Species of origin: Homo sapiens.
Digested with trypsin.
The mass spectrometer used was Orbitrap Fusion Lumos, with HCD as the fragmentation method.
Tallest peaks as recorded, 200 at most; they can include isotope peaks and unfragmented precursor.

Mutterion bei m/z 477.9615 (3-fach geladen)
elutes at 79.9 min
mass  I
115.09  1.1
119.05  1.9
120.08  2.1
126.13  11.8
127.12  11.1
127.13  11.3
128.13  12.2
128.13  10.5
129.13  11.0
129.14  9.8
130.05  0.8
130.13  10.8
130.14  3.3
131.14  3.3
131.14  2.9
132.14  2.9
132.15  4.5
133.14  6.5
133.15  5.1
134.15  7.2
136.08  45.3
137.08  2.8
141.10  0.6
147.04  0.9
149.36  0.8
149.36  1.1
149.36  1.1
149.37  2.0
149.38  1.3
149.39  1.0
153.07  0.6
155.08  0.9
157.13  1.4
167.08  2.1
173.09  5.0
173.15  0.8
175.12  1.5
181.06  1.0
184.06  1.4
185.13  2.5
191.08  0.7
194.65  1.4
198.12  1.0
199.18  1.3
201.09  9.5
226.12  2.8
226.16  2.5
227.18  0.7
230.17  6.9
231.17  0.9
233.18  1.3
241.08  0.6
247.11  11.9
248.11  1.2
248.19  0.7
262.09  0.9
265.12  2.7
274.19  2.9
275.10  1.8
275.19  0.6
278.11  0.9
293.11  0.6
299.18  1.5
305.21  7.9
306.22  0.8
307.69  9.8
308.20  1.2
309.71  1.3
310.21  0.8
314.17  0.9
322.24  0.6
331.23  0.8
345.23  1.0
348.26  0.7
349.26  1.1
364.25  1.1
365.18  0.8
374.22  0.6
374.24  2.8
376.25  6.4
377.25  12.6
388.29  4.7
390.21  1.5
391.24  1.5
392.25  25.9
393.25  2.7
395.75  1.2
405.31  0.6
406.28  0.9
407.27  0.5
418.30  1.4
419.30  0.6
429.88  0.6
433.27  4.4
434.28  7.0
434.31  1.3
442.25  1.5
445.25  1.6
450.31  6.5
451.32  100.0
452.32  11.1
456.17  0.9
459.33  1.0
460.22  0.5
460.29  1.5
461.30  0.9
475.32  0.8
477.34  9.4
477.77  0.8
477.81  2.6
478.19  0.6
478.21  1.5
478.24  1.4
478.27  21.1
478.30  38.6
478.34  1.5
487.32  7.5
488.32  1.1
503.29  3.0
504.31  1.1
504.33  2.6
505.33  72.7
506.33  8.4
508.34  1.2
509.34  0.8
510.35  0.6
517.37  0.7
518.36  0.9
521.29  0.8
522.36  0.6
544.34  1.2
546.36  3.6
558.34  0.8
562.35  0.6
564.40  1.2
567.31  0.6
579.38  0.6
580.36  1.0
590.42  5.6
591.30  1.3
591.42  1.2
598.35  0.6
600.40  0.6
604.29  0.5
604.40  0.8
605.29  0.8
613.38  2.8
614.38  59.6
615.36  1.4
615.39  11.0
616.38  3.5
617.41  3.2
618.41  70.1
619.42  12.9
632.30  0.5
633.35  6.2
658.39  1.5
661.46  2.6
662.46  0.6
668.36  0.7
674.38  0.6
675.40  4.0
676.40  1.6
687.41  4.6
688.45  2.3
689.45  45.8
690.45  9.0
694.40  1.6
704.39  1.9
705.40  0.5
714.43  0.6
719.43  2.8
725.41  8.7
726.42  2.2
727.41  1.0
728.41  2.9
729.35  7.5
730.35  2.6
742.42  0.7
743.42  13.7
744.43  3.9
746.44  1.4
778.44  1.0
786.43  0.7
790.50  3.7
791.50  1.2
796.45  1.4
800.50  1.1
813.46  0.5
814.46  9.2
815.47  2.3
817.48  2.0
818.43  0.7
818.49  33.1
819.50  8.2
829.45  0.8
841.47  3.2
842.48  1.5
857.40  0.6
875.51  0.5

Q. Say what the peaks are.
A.
tag reporter 126.13
tag reporter 127.12
tag reporter 127.13
tag reporter 128.13
tag reporter 128.13
tag reporter 129.13
tag reporter 129.14
tag reporter 130.13
tag reporter 130.14
tag reporter 131.14
tag reporter 131.14
tag reporter 132.14
tag reporter 132.15
tag reporter 133.14
tag reporter 133.15
tag reporter 134.15
imm. Y 136.08
imm. Y 13C 137.08
int LA-CO 157.13
int AE-CO 173.09
int LA 185.13
int IL-CO 199.18
int AE 201.09
y1²⁺ 226.16
int IL 227.18
int EY-CO 265.12
int EY-H2O 275.10
int EY 293.11
y2-NH3²⁺ 299.18
tag ion 305.21
tag ion 13C 306.22
y2²⁺ 307.69
y2²⁺ 13C 308.20
int LAE 314.17
a1 364.25
b1 392.25
b1 13C 393.25
y1 451.32
y1 13C 452.32
b2-H2O 487.32
b2-H2O 13C 488.32
b2 505.33
b2 13C 506.33
a3 590.42
a3 13C 591.42
b3-H2O 600.40
y2 614.38
y2 13C 615.39
b3 618.41
b3 13C 619.42
a4 661.46
a4 13C 662.46
b4 689.45
b4 13C 690.45
y3-H2O 725.41
y3-H2O 13C 726.42
y3 743.42
y3 13C 744.43
a5 790.50
a5 13C 791.50
y4-H2O 796.45
y4 814.46
y4 13C 815.47
b5 818.49
b5 13C 819.50

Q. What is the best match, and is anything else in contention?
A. [+304.2071]-SILAEYK[+304.2071] (confidence 99%)

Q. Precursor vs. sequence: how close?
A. That is an error of -0.2 ppm, since the calculated m/z is 477.9616.

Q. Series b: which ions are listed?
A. b1, b2, b3, b4 and b5.